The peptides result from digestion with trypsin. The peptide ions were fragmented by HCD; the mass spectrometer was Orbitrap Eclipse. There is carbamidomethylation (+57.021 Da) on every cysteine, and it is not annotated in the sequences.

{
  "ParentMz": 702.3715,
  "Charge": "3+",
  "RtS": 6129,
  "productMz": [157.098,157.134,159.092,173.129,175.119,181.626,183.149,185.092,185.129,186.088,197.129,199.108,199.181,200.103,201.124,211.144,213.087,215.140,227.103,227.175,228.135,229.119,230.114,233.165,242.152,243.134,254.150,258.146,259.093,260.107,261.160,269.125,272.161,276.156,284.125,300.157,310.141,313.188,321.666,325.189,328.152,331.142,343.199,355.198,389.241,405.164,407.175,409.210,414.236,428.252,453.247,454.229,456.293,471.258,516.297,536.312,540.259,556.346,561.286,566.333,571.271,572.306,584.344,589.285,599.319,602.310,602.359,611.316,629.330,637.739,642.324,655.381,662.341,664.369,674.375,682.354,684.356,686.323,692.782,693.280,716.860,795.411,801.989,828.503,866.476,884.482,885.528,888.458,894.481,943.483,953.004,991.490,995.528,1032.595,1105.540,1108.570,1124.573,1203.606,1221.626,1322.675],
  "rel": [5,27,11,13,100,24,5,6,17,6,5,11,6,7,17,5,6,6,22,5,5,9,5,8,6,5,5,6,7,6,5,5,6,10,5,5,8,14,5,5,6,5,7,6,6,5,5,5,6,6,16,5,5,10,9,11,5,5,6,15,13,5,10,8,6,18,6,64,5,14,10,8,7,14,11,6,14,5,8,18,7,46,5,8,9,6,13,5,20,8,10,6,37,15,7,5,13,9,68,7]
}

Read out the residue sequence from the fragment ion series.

Neutral mass 2104.093 Da (precursor m/z 702.3715, 3+).

The y series goes from the C-terminus, and its starting value is water plus a proton (19.018):
y2 276.156: +257.138 = a gap that fits E + K, or R + T (order open)
y3 389.241: +113.085 = L/I
y4 536.312: +147.071 = F
y5 664.369: +128.057 = Q
y6 795.411: +131.042 = M
y7 894.481: +99.070 = V
y8 995.528: +101.047 = T
y9 1124.573: +129.045 = E
y10 1221.626: +97.053 = P
y11 1322.675: +101.049 = T
MH+ exceeds the last y ion by 782.42, corresponding to an unread stretch

b-ion ladder, read starting at the N-terminus, from a single proton (1.007):
b2 185.129: +184.122 = a gap that fits A + L/I (order open)
b3 313.188: +128.059 = Q
b5 471.258: +158.070 = a gap that fits A + S, or G + T (order open)
b6 584.344: +113.086 = L/I
b7 655.381: +71.037 = A
b9 884.482: +229.101 = a gap that fits Q + T (order open)

Given the precursor mass, the b ion at 655.381 and the y ion at 1322.675 break bonds that are 128.05 apart: Q

The steps fix (184.122 Da)Q(158.070 Da)LAQTPETVMQFL(257.138 Da), where a mass stands for residues that they leave open. Each L may be isoleucine.

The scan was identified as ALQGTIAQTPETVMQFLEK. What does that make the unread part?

- AL: calculated 184.121, observed 184.122
- GT: calculated 158.069, observed 158.070
- EK: calculated 257.138, observed 257.138
Total: 2104.087 Da calculated, 2104.093 Da from the precursor.

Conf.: confident, 99%
Annotation: y10 at 1221.63, y10^2+ at 611.32, y6 at 795.41, y8 at 995.53, a2 at 157.13, internal-PE at 227.10, y7 at 894.48, y10-18^2+ at 602.31, internal-TV at 201.12, b2 at 185.13, b5-18 at 453.25, b6-18 at 566.33, y5 at 664.37, b3 at 313.19, y9 at 1124.57, internal-TV-28 at 173.13, internal-TP at 199.11, y4 at 536.31, b5 at 471.26, y2 at 276.16, b6 at 584.34, b9-18 at 866.48, y10-18 at 1203.61, internal-TPE-18 at 310.14, internal-FL-28 at 233.17, b7 at 655.38, internal-AQ at 200.10, y12-18^2+ at 716.86, internal-GTIA at 343.20, y11 at 1322.68, internal-TI at 215.14, internal-TPE at 328.15, y2-18 at 258.15, b9 at 884.48, internal-LQ at 242.15, internal-MQ at 260.11, y3 at 389.24, internal-GTI at 272.16, internal-TIAQ at 414.24, internal-QG at 186.09, internal-MQF at 407.18, internal-FL at 261.16, y16-17^2+ at 888.46, internal-QT at 230.11, internal-PETVMQ at 686.32, internal-LE at 243.13, b5-17 at 454.23, internal-GTI-18 at 254.15, a6 at 556.35, internal-TI-18 at 197.13